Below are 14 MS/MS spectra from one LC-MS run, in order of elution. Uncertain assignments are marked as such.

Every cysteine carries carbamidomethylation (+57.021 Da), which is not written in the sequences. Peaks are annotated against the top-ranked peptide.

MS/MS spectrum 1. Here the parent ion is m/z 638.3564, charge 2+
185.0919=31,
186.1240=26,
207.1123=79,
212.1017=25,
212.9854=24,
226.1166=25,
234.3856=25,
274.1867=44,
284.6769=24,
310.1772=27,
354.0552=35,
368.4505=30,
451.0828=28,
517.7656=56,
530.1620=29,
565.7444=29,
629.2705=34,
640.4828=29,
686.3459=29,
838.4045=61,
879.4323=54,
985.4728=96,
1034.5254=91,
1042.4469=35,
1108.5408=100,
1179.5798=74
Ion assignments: 274.1867 = y2 +VR, 838.4045 = y8, 1034.5254 = y10 +PV, 517.7656 = y10^2
Ranking:
* KIPVGYSAADVR | good, 90%
Modifications: none
Formula: C57H94N16O17
Calculated monoisotopic mass: 1274.6983 Da
Residues whose order the peaks leave open: K1-I2, P3-V4, G5-D10, V11-R12

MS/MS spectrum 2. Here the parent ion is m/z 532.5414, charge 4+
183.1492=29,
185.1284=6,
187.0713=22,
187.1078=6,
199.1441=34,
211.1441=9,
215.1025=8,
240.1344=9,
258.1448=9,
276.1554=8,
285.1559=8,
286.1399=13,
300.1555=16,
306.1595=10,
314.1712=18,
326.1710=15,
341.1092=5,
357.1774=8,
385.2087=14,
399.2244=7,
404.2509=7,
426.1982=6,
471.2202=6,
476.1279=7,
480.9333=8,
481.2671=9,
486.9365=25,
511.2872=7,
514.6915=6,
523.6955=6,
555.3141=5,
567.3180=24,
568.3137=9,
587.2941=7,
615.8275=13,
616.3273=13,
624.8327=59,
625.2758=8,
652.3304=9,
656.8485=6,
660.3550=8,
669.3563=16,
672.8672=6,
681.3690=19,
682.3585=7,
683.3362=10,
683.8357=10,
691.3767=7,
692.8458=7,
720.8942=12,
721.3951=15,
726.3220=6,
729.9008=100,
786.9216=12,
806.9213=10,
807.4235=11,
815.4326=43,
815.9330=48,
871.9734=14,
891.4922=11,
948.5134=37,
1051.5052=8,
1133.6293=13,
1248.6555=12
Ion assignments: 276.1554 = y2 +EK, 404.2509 = y3 +K, 567.3180 = y4 +Y, 891.4922 = y7 +PIN, 948.5134 = y8 +G, 1133.6293 = y10 +GK, 1248.6555 = y11 +D, 624.8327 = y11^2, 729.9008 = y13^2 +PI, 486.9365 = y13^3, 786.9216 = y14^2 +N, 815.4326 = y15^2 +G, 871.9734 = y16^2 +L, 199.1441 = b2 +VV, 314.1712 = b3 +D, 385.2087 = b4 +A, 555.3141 = b6 +LG, 669.3563 = b7 +N, 258.1448 = y2-H2O, 615.8275 = y11-H2O^2, 672.8672 = y12-NH3^2, 720.8942 = y13-H2O^2, 721.3951 = y13-NH3^2, 806.9213 = y15-NH3^2, 652.3304 = b7-NH3, 183.1492 = int. PI-CO, 185.1284 = int. AL, 187.0713 = int. DA, 187.1078 = int. VD-CO, 211.1441 = int. PI, 215.1025 = int. VD, 285.1559 = int. LGN, 286.1399 = int. VDA, 300.1555 = int. DAL, 326.1710 = int. PID, 357.1774 = int. DALG, 399.2244 = int. VDAL, 511.2872 = int. PIDGK, 616.3273 = y11-H2O^2 M+1, 807.4235 = y15-NH3^2 M+1, 815.9330 = y15^2 M+1
Ranking:
* VVDALGNPIDGKGPINYKEK | firm, 99%
Modifications: none
Formula: C95H155N25O30
Calculated monoisotopic mass: 2126.1372 Da
Residues whose order the peaks leave open: P8-I9, G11-K12, P14-N16, E19-K20

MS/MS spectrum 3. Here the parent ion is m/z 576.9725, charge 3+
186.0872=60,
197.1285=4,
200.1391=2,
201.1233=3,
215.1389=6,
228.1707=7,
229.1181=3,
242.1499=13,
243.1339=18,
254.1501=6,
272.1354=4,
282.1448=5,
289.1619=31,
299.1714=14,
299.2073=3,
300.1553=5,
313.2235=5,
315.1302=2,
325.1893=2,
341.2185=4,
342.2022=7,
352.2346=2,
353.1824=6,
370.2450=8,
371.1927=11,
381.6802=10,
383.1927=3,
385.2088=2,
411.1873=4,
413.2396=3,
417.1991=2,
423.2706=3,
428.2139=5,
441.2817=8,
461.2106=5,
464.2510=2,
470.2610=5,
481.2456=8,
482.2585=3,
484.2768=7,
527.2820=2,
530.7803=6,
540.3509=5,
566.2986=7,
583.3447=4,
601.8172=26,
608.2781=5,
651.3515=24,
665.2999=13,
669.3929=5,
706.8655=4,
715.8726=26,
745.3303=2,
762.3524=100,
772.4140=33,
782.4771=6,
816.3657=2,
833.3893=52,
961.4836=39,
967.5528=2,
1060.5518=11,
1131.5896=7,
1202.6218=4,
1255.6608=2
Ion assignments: 289.1619 = y2 +NR, 461.2106 = y4 +GD, 608.2781 = y5 +F, 665.2999 = y6 +G, 762.3524 = y7 +P, 381.6802 = y7^2, 833.3893 = y8 +A, 417.1991 = y8^2, 961.4836 = y9 +K, 481.2456 = y9^2, 1060.5518 = y10 +V, 530.7803 = y10^2, 1131.5896 = y11 +A, 566.2986 = y11^2, 1202.6218 = y12 +A, 601.8172 = y12^2, 651.3515 = y13^2 +V, 715.8726 = y14^2 +E, 772.4140 = y15^2 +L, 186.0872 = b2 +GQ, 299.1714 = b3 +L, 428.2139 = b4 +E, 527.2820 = b5 +V, 967.5528 = b10, 484.2768 = b10^2, 272.1354 = y2-NH3, 745.3303 = y7-NH3, 816.3657 = y8-NH3, 706.8655 = y14-H2O^2, 282.1448 = b3-NH3, 411.1873 = b4-NH3, 200.1391 = int. KA, 201.1233 = int. EV-CO, 215.1389 = int. LE-CO, 228.1707 = int. VK, 229.1181 = int. EV, 242.1499 = int. QL, 243.1339 = int. LE, 299.2073 = int. AVK, 300.1553 = int. EVA, 341.2185 = int. VAAV, 342.2022 = int. LEV, 353.1824 = int. QLE-H2O, 370.2450 = int. AAVK, 371.1927 = int. QLE, 413.2396 = int. LEVA, 470.2610 = int. QLEV
Ranking:
* GQLEVAAVKAPGFGDNR | firm, 99%
Modifications: none
Formula: C75H121N23O24
Calculated monoisotopic mass: 1727.8955 Da
Residues whose order the peaks leave open: G1-Q2, G14-D15, N16-R17

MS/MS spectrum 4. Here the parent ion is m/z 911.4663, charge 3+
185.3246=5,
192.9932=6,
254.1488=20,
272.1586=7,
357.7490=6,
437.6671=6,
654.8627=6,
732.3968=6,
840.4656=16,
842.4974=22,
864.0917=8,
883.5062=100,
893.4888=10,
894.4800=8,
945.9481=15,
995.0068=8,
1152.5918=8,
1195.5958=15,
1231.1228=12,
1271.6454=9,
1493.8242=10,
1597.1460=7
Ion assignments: 842.4974 = y8, 1271.6454 = y13, 995.0068 = y19^2, 1195.5958 = y23^2, 1231.1228 = y24^2 +A, 272.1586 = b3 +ASL, 945.9481 = b19^2, 254.1488 = b3-H2O
Ranking:
* ASLASSQVLHQTHTGAGEDPLATALEK | tentative, 60%

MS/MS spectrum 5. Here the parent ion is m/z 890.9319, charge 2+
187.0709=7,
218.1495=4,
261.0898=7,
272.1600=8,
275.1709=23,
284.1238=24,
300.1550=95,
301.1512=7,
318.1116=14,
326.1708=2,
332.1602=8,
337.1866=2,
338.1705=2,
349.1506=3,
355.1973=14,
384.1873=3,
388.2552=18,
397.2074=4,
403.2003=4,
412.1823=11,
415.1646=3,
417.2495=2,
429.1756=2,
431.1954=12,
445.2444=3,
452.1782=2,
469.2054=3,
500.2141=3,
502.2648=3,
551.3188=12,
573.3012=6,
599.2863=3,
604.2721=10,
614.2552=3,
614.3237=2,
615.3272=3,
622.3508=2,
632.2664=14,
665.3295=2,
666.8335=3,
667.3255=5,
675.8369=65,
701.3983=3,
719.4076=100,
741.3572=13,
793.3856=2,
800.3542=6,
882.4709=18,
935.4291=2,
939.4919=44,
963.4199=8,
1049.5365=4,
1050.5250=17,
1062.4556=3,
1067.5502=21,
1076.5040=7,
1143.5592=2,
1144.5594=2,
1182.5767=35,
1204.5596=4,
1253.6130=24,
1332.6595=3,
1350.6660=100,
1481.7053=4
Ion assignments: 218.1495 = y2 +AK, 275.1709 = y3 +G, 388.2552 = y4 +L, 551.3188 = y5 +Y, 622.3508 = y6 +A, 719.4076 = y7 +P, 882.4709 = y8 +Y, 939.4919 = y9 +G, 1067.5502 = y10 +Q, 1182.5767 = y11 +D, 1253.6130 = y12 +A, 1350.6660 = y13 +P, 675.8369 = y13^2, 1481.7053 = y14 +M, 741.3572 = y14^2, 300.1550 = b3 +LGE, 431.1954 = b4 +M, 599.2863 = b6 +PA, 1062.4556 = b10, 1050.5250 = y10-NH3, 1332.6595 = y13-H2O, 666.8335 = y13-H2O^2, 667.3255 = y13-NH3^2, 272.1600 = a3, 403.2003 = a4, 187.0709 = int. GE, 261.0898 = int. EM, 284.1238 = int. PAD, 318.1116 = int. GEM, 332.1602 = int. YPA, 349.1506 = int. QGY, 412.1823 = int. PADQ, 415.1646 = int. GEMP, 445.2444 = int. PAYL, 469.2054 = int. PADQG, 502.2648 = int. PAYLG, 573.3012 = int. PAYLGA, 632.2664 = int. PADQGY
Ranking:
* LGEMPADQGYPAYLGAK | firm, 99%
Modifications: none
Formula: C80H121N19O25S
Calculated monoisotopic mass: 1779.8502 Da
Residues whose order the peaks leave open: L1-E3, A16-K17

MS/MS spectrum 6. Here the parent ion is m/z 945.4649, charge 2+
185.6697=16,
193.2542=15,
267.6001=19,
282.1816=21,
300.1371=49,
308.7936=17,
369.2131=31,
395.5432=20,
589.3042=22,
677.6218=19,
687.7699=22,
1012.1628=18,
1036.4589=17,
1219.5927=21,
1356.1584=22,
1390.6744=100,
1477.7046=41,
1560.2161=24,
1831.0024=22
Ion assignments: 589.3042 = y5, 1390.6744 = y13, 1477.7046 = y14 +S, 300.1371 = b3 +MPA, 282.1816 = int. PAL, 369.2131 = int. PALS
Ranking:
* MPALSPTMTSGNIGAWQK | tentative, 60%

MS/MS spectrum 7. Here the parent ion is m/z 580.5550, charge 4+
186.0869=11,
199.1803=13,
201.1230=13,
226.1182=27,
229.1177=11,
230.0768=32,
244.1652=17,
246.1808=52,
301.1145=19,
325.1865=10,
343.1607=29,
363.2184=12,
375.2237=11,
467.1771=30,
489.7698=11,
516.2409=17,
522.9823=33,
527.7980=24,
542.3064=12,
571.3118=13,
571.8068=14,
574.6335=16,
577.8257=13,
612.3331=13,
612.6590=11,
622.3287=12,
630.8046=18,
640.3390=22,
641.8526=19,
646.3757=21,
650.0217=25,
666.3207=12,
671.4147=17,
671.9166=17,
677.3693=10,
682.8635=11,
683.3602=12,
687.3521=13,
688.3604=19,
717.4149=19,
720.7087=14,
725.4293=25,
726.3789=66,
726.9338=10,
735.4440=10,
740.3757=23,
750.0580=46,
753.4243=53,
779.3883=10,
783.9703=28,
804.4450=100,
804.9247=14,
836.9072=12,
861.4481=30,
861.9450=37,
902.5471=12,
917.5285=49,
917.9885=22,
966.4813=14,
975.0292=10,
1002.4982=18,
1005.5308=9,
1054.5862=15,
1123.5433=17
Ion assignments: 246.1808 = y2 +VK, 375.2237 = y3 +E, 646.3757 = y6 +GTI, 717.4149 = y7 +A, 804.4450 = y8 +S, 917.5285 = y9 +L, 1054.5862 = y10 +H, 527.7980 = y10^2, 682.8635 = y12^2 +FY, 740.3757 = y13^2 +D, 861.4481 = y15^2 +NK, 574.6335 = y15^3, 917.9885 = y16^2 +L, 612.3331 = y16^3, 650.0217 = y17^3 +L, 688.3604 = y18^3 +D, 726.3789 = y19^3 +N, 750.0580 = y20^3 +A, 186.0869 = int. AN, 201.1230 = int. LS, 229.1177 = int. DL, 230.0768 = int. ND, 301.1145 = int. AND, 343.1607 = int. NDL, 683.3602 = y12^2 M+1, 861.9450 = y15^2 M+1
Ranking:
* AANDLLNKDFYHLSAGTIEVK | firm, 99%
Modifications: none
Formula: C104H163N27O33
Calculated monoisotopic mass: 2318.1907 Da
Residues whose order the peaks leave open: N7-K8, F10-Y11, G16-I18, V20-K21

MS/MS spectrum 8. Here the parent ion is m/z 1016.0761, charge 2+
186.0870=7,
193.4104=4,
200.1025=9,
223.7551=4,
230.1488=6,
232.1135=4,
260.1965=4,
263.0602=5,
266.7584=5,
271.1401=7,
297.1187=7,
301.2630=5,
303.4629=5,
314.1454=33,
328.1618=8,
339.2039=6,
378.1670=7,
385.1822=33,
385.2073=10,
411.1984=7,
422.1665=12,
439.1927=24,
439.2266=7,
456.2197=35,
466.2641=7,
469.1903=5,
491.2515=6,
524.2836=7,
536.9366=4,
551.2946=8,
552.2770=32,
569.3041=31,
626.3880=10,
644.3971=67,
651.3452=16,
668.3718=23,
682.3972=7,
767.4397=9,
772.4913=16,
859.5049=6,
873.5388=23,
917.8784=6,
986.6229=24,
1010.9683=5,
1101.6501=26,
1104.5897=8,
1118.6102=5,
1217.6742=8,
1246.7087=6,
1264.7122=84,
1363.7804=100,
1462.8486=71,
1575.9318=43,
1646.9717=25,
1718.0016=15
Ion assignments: 260.1965 = y2 +IK, 644.3971 = y6, 772.4913 = y7 +K, 873.5388 = y8 +T, 986.6229 = y9 +L, 1101.6501 = y10 +D, 1264.7122 = y11 +Y, 1363.7804 = y12 +V, 682.3972 = y12^2, 1462.8486 = y13 +V, 1575.9318 = y14 +L, 1646.9717 = y15 +A, 1718.0016 = y16 +A, 859.5049 = y16^2, 186.0870 = b2 +NA, 314.1454 = b3 +Q, 385.1822 = b4 +A, 456.2197 = b5 +A, 569.3041 = b6 +L, 668.3718 = b7 +V, 767.4397 = b8 +V, 626.3880 = y6-H2O, 1246.7087 = y11-H2O, 297.1187 = b3-NH3, 439.1927 = b5-NH3, 551.2946 = b6-H2O, 552.2770 = b6-NH3, 651.3452 = b7-NH3, 200.1025 = int. AQ, 230.1488 = int. TK, 271.1401 = int. AQA, 378.1670 = int. VYD, 385.2073 = int. PSSL, 491.2515 = int. VYDL
Ranking:
* NAQAALVVYDLTKPSSLIK | firm, 99%
Modifications: none
Formula: C92H155N23O28
Calculated monoisotopic mass: 2030.1412 Da
Residues whose order the peaks leave open: N1-A2, P14-L17, I18-K19

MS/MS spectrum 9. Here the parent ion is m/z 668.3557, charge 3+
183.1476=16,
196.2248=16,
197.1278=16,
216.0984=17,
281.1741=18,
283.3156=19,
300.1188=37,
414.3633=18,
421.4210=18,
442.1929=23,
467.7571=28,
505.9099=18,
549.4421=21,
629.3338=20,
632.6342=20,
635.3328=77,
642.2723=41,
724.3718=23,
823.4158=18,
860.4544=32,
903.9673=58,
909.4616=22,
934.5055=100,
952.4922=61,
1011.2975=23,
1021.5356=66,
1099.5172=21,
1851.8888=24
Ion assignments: 724.3718 = y6, 934.5055 = y8 +PL, 467.7571 = y8^2, 1021.5356 = y9 +S, 860.4544 = y16^2, 903.9673 = y17^2 +S, 952.4922 = y18^2 +P, 635.3328 = y18^3, 197.1278 = b2 +VP, 300.1188 = int. PSD, 442.1929 = int. PSDAA
Ranking:
* VPSDAAEALKSPLMGIFEK | good, 90%
Modifications: none
Formula: C90H147N21O28S
Calculated monoisotopic mass: 2002.0445 Da
Residues whose order the peaks leave open: D4-K10, P12-L13, M14-K19

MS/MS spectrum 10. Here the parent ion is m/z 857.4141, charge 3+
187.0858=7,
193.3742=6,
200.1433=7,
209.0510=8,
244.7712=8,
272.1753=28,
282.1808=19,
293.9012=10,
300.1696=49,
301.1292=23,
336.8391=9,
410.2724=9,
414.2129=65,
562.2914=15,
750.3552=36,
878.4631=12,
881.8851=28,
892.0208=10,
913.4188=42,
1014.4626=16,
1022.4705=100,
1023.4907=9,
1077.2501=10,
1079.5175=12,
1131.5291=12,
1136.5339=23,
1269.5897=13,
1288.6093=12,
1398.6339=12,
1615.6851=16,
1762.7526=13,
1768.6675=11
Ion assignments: 562.2914 = y6, 750.3552 = y8 +GM, 913.4188 = y9 +Y, 1269.5897 = y12 +NNK, 1398.6339 = y13 +E, 1615.6851 = y15 +GC, 1762.7526 = y16 +F, 881.8851 = y16^2, 1022.4705 = y19^2 +PAL, 300.1696 = b2 +LW, 414.2129 = b3 +N, 1023.4907 = y10-H2O, 272.1753 = a2, 282.1808 = int. LPA, 301.1292 = int. WN
Ranking:
* LWNLPALFGCENNKYGMGTSAAR | good, 90%
Modifications: only the fixed ones
Formula: C113H172N32O33S2
Calculated monoisotopic mass: 2569.2206 Da
Residues whose order the peaks leave open: L1-W2, P5-L7, G9-C10, N12-K14, G16-M17, G18-R23

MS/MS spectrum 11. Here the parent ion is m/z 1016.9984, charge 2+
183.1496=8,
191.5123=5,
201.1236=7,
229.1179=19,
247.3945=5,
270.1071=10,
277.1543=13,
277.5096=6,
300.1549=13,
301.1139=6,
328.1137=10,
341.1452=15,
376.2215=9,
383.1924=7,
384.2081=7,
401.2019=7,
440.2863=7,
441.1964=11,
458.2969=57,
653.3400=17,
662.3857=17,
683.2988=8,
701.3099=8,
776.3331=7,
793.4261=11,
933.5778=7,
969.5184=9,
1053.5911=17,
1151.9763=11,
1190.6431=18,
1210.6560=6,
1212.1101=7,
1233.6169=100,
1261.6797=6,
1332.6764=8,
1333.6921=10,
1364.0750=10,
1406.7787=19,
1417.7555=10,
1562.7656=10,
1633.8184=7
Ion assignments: 458.2969 = y4, 662.3857 = y6 +GF, 793.4261 = y7 +M, 1233.6169 = y11, 1332.6764 = y12 +V, 229.1179 = b2 +ID, 300.1549 = b3 +A, 401.2019 = b4 +T, 701.3099 = b7 +AND, 440.2863 = y4-H2O, 383.1924 = b4-H2O, 683.2988 = b7-H2O, 201.1236 = a2, 301.1139 = int. AND, 328.1137 = int. PDD, 441.1964 = int. PDDI
Ranking:
* IDATANDVPDDIMGFPTIK | good, 90%
Modifications: none
Formula: C89H141N21O31S
Calculated monoisotopic mass: 2031.9823 Da
Residues whose order the peaks leave open: I1-D2, A5-D7, P9-I12, G14-F15, P16-K19

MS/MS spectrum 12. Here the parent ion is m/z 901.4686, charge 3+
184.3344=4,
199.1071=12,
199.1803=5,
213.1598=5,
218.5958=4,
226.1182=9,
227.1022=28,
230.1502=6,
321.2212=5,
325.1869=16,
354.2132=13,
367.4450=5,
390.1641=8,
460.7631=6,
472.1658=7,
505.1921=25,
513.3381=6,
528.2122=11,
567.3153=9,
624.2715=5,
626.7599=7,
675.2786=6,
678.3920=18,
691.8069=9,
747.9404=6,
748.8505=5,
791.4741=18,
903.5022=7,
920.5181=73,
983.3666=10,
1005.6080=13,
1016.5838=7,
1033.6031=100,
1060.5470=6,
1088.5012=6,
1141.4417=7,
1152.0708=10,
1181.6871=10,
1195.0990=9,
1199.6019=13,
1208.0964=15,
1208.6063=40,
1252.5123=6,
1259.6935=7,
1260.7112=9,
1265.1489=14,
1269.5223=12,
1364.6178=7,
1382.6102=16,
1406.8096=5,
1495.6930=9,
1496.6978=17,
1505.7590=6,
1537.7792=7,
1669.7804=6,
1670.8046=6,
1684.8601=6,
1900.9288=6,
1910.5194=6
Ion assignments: 1669.7804 = y15, 354.2132 = b4, 678.3920 = b7 +PLN, 791.4741 = b8 +L, 920.5181 = b9 +E, 460.7631 = b9^2, 1033.6031 = b10 +I, 1259.6935 = b12 +PE, 1537.7792 = b14 +YD, 1684.8601 = b15 +F, 1900.9288 = b17 +SE, 1208.0964 = b22^2, 1016.5838 = b10-NH3, 1199.6019 = b22-NH3^2, 1005.6080 = a10, 199.1071 = int. PE-CO, 213.1598 = int. IV, 226.1182 = int. GPA, 227.1022 = int. PE, 230.1502 = int. TK, 325.1869 = int. PLN, 390.1641 = int. PEY, 505.1921 = int. PEYD, 567.3153 = int. PLNLE, 1208.6063 = b22^2 M+1
Ranking:
* KGPAPLNLEIPEYDFSEDGTKLIVG | good, 90%
Modifications: none
Formula: C123H192N28O40
Calculated monoisotopic mass: 2701.3851 Da
Residues whose order the peaks leave open: K1-A4, P5-N7, P11-E12, Y13-D14, S16-E17, D18-L22, I23-G25

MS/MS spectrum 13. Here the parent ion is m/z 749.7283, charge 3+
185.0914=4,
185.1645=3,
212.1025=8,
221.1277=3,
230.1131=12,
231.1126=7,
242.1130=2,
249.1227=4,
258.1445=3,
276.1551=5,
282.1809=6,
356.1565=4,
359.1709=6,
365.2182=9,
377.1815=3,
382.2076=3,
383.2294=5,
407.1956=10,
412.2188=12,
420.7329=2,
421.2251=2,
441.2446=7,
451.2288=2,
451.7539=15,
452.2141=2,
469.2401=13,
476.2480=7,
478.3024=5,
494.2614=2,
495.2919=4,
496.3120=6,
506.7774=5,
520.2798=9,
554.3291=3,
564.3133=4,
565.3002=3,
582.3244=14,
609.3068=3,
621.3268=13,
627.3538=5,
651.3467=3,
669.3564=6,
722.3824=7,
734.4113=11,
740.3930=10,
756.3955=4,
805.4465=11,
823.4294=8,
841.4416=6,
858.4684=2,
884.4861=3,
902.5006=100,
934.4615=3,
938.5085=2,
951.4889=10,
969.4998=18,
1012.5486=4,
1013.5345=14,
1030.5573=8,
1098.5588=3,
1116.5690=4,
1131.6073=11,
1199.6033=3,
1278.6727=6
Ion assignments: 276.1551 = y2 +EK, 407.1956 = y3 +M, 520.2798 = y4 +L, 621.3268 = y5 +T, 734.4113 = y6 +L, 805.4465 = y7 +A, 902.5006 = y8 +P, 451.7539 = y8^2, 1030.5573 = y9 +Q, 1131.6073 = y10 +T, 1278.6727 = y11 +F, 185.0914 = b2 +SP, 356.1565 = b4 +NG, 469.2401 = b5 +L, 582.3244 = b6 +L, 669.3564 = b7 +S, 740.3930 = b8 +A, 841.4416 = b9 +T, 969.4998 = b10 +Q, 1116.5690 = b11 +F, 258.1445 = y2-H2O, 884.4861 = y8-H2O, 1012.5486 = y9-H2O, 1013.5345 = y9-NH3, 506.7774 = y9-H2O^2, 451.2288 = b5-H2O, 452.2141 = b5-NH3, 564.3133 = b6-H2O, 565.3002 = b6-NH3, 651.3467 = b7-H2O, 722.3824 = b8-H2O, 823.4294 = b9-H2O, 951.4889 = b10-H2O, 1098.5588 = b11-H2O, 1199.6033 = b12-H2O, 441.2446 = a5, 554.3291 = a6, 212.1025 = int. PN, 221.1277 = int. FT-CO, 230.1131 = int. TQ, 231.1126 = int. FT-H2O, 249.1227 = int. FT, 282.1809 = int. PAL, 359.1709 = int. TQF-H2O, 377.1815 = int. TQF, 382.2076 = int. PNGL, 383.2294 = int. PALT, 495.2919 = int. PNGLL, 496.3120 = int. PALTL, 627.3538 = int. PALTLM
Ranking:
* SPNGLLSATQFTQPALTLMEK | firm, 99%
Modifications: none
Formula: C99H163N25O32S
Calculated monoisotopic mass: 2246.1617 Da
Residues whose order the peaks leave open: S1-P2, N3-G4, E20-K21

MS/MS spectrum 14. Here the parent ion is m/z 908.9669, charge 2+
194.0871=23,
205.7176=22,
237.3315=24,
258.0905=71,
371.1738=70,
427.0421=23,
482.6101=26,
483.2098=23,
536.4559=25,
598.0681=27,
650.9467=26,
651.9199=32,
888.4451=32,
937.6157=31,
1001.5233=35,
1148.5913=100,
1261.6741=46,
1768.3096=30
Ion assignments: 888.4451 = y8, 1001.5233 = y9 +I, 1148.5913 = y10 +F, 1261.6741 = y11 +I, 371.1738 = int. PCI
Ranking:
* NAPCIIFIDEIDAIGR | good, 90%
Modifications: only the fixed ones
Formula: C80H129N21O25S
Calculated monoisotopic mass: 1815.9189 Da
Residues whose order the peaks leave open: N1-I5, D9-R16

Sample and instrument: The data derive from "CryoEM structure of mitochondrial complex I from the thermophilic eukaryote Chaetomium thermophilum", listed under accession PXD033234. Species of origin: Thermochaetoides thermophila. Sample conditions: material: purified mitochondrial complex I. enzyme=trypsin. Acquisition: HCD on Orbitrap Fusion Lumos.